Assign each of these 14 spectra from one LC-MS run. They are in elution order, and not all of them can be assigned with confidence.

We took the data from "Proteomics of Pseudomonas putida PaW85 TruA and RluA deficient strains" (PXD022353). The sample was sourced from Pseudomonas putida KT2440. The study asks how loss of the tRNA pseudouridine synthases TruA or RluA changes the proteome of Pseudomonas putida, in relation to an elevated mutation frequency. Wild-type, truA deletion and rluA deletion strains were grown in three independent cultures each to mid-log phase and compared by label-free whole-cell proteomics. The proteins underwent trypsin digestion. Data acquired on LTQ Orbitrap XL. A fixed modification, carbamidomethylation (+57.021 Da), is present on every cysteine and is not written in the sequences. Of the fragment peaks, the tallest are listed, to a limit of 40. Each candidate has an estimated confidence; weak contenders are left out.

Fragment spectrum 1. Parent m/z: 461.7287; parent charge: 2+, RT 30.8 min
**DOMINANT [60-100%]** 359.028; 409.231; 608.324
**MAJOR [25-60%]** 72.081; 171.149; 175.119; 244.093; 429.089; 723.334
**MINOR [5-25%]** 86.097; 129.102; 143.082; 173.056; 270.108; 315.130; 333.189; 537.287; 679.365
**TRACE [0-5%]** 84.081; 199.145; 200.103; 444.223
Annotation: 143.082: AA internal; 173.056: b(2)+; 175.119: y(1)+; 200.103: AQ internal; 244.093: b(3)+; 315.130: b(4)+; 409.231: y(3)+; 537.287: y(4)+; 608.324: y(5)+; 679.365: y(6)+
Possible peptides:
- GDAAAQPHR 0.99
PTMs: none
Error: +1.3 ppm
Bond coverage: 6 of 8
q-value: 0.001

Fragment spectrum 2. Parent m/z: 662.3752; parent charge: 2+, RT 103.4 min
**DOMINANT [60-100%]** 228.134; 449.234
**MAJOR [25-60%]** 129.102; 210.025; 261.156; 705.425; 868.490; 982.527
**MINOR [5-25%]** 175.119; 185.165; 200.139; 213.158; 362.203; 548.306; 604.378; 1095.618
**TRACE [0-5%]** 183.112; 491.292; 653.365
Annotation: 175.119: y(1)+; 200.139: a(2)+; 228.134: b(2)+; 491.292: y(4)+; 548.306: y(9)++; 604.378: y(5)+; 653.365: prec-NH3++; 705.425: y(6)+; 868.490: y(7)+; 982.527: y(8)+; 1095.618: y(9)+
Possible peptides:
- LNLNYTITSKR as its M+1 isotope 0.99
PTMs: none
Bond coverage: 7 of 10
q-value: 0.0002

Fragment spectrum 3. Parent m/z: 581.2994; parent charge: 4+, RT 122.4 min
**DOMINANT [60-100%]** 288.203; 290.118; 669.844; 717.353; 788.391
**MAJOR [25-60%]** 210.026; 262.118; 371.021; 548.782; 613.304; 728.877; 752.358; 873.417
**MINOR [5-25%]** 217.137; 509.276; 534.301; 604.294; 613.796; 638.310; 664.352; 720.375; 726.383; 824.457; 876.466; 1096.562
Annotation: 509.276: y(4)+; 534.301: b(10)++; 638.310: y(5)+; 664.352: b(12)++; 720.375: b(13)-NH3++; 728.877: b(13)++; 752.358: y(6)+; 824.457: b(8)+
Possible peptides:
- SARPELGIKDPYELNEAQYK as its M+1 isotope 0.90
PTMs: none
Bond coverage: 7 of 19
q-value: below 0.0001

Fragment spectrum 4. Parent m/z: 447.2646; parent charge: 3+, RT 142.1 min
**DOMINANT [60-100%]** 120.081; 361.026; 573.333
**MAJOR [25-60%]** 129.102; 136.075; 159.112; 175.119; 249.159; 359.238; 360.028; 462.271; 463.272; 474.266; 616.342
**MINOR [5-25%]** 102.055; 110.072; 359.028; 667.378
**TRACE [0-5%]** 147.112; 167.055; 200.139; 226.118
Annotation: 102.055: Imm-E; 175.119: y(1)+; 200.139: b(2)+; 359.238: y(3)+; 474.266: y(4)+; 573.333: y(5)+; 667.378: b(6)+
Possible peptides:
- AKLPQEVVDALR as its M+1 isotope 0.99
PTMs: none
Bond coverage: 6 of 11
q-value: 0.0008

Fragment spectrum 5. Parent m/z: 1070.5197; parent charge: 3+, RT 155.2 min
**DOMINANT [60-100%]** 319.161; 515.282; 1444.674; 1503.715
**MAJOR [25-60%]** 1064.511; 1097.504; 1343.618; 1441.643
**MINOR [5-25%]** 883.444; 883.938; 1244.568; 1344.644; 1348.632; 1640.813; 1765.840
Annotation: 319.161: y(3)+; 515.282: y(5)+; 883.444: y(16)++; 1064.511: prec-H2O+++; 1097.504: b(10)+; 1244.568: b(11)+; 1343.618: b(12)+; 1441.643: y(13)+; 1444.674: b(13)+; 1503.715: b(27)++; 1640.813: b(15)+; 1765.840: y(16)+
Possible peptides:
- SRYGNYIGGEFVTPVKGQYFENTSPVN(deam)GK 0.85
- something unlisted 0.15
PTMs: deamidation on N27
Error: -2.9 ppm
Bond coverage: 9 of 28
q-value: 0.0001

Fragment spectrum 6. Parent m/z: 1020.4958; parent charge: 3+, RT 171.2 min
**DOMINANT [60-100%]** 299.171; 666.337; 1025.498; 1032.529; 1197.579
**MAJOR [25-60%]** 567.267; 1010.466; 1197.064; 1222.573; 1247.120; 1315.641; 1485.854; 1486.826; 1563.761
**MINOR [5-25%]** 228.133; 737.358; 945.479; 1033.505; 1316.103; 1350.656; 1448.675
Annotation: 228.133: b(2)+; 299.171: b(3)+; 567.267: b(5)+; 666.337: b(6)+; 1010.466: b(10)+; 1025.498: y(18)++; 1032.529: y(9)+; 1197.579: y(22)++; 1247.120: y(23)++; 1315.641: y(24)++; 1448.675: b(27)-NH3++; 1563.761: y(14)+
Possible peptides:
- NIAMHVAASN(deam)PEFLDSSEISAEAIEREK 0.85
- something unlisted 0.15
PTMs: deamidation on N10
Error: +3.3 ppm
Bond coverage: 8 of 27
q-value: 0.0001

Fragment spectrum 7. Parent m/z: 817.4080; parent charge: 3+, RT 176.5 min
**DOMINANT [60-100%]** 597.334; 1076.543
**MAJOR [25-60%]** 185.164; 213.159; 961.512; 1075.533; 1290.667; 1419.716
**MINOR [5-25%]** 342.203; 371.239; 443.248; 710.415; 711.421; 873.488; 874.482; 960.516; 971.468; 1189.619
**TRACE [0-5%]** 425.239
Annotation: 371.239: b(3)+; 874.482: b(7)+; 960.516: y(8)-H2O+; 961.512: b(8)+; 1075.533: b(9)-NH3+; 1076.543: b(9)-NH3+ M+1
Possible peptides:
- TIRFQVESMYSQEQYDVVLL as its M+2 isotope 0.55
- something unlisted 0.45

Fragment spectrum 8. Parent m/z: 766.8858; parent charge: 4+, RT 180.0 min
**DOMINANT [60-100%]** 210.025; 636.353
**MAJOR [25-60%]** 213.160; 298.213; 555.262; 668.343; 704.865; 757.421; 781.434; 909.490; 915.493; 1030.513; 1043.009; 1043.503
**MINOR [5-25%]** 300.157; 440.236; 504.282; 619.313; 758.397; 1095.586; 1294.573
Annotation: 298.213: b(3)+; 300.157: IDA internal; 440.236: y(4)+; 555.262: y(5)+; 668.343: y(6)+; 781.434: y(7)+; 909.490: y(8)+; 1095.586: y(10)+
Possible peptides:
- IAIVYGYPERGDDGAIYN(deam)SVQLIDAHGR as its M+1 isotope 0.65
- IAIVYGYPERGDDGAIYNSVQLIDAHGR as its M+2 isotope 0.25
Deamidation and a 13C precursor both add about 1 Da.

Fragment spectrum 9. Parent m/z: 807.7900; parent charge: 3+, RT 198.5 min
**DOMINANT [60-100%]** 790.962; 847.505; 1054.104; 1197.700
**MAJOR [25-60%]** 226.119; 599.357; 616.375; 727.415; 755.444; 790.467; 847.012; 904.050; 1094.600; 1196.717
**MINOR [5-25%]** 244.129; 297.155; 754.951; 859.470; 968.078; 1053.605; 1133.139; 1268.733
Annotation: 226.119: b(3)-H2O+; 244.129: b(3)+; 297.155: b(4)-H2O+; 599.357: y(11)++; 616.375: y(5)+; 755.444: y(15)++; 790.962: y(16)++; 847.505: y(17)++; 859.470: y(8)+; 904.050: y(18)++; 968.078: y(19)++; 1054.104: y(21)++; 1133.139: y(23)++; 1197.700: y(11)+; 1268.733: y(12)+
Possible peptides:
- GVSAGDQLIAGALAPIKAGN(deam)SLQLR 0.90
PTMs: deamidation on N20
Error: +3.9 ppm
Bond coverage: 12 of 24
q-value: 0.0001

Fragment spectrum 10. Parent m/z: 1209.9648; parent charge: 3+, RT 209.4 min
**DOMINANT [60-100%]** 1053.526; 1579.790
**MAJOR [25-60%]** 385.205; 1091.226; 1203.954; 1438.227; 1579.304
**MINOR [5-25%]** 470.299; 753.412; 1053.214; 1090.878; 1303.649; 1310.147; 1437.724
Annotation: 470.299: b(4)+; 753.412: b(7)+; 1203.954: prec-NH3+++; 1437.724: y(26)++; 1438.227: y(26)++ M+1; 1579.304: y(29)++
Possible peptides:
- IKDLPADKQAEIEADIQALYAERPALAMVNSDK as its M+1 isotope 0.45
- IKDLPADKQAEIEADIQALYAERPALAMVN(deam)SDK 0.05
- something unlisted 0.50

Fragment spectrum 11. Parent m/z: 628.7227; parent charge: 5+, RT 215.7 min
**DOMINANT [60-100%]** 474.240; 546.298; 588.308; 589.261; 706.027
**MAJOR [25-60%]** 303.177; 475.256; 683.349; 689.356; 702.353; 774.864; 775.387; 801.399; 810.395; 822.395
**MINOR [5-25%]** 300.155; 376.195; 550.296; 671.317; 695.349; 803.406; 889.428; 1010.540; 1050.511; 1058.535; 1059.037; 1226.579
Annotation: 474.240: y(4)+; 589.261: y(5)+; 683.349: b(18)+++; 695.349: b(12)-NH3++; 702.353: y(6)+; 774.864: y(13)++; 801.399: y(14)-H2O++; 810.395: y(14)++
Possible peptides:
- HQLDLEKTVIDNLAEGRDFIEIDGQNR as its M+1 isotope 0.60
- something unlisted 0.40

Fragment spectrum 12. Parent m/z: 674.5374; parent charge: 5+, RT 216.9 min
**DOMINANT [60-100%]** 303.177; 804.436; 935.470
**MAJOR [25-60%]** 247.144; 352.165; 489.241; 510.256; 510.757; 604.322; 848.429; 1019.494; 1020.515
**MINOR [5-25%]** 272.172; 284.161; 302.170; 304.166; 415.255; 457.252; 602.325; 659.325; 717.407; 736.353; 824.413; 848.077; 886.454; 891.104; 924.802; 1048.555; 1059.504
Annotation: 247.144: b(2)+; 303.177: y(2)+; 304.166: b(3)+; 352.165: GFF internal; 489.241: y(4)+; 602.325: y(5)+; 824.413: y(22)+++; 891.104: y(24)+++
Possible peptides:
- FVGFFVEAGLDLDGKDEHGKTFVEQIADQR as its M+1 isotope 0.90
PTMs: none
Bond coverage: 7 of 29

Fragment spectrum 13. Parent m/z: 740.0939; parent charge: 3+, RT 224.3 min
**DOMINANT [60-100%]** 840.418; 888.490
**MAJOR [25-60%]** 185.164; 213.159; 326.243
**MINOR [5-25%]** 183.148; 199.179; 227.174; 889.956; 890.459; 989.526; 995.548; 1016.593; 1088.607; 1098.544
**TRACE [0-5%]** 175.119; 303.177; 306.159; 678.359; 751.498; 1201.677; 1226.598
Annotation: 175.119: y(1)+; 303.177: y(2)+; 678.359: y(5)+; 888.490: y(7)+; 989.526: b(9)+; 995.548: y(17)++; 1016.593: y(8)+; 1088.607: b(10)+; 1201.677: b(11)+
Possible peptides:
- KVFDATVLDVLKPIVFEQR as its M+1 isotope 0.90
PTMs: none
Bond coverage: 8 of 18
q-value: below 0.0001

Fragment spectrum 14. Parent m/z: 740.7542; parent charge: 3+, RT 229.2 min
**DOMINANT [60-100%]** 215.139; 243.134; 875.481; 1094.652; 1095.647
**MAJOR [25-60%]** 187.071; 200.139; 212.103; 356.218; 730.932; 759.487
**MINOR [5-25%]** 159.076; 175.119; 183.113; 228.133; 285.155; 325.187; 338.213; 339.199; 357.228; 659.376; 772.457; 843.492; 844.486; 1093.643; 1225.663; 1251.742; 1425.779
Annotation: 175.119: y(1)+; 215.139: a(2)+; 243.134: b(2)+; 325.187: LPN internal; 356.218: b(3)+; 659.376: y(17)+++; 759.487: y(6)+; 875.481: y(15)++; 1225.663: y(10)+; 1425.779: y(12)+
Possible peptides:
- ELLLPNLSISYTDPIKFVR as its M+2 isotope 0.90
PTMs: none
Bond coverage: 7 of 18
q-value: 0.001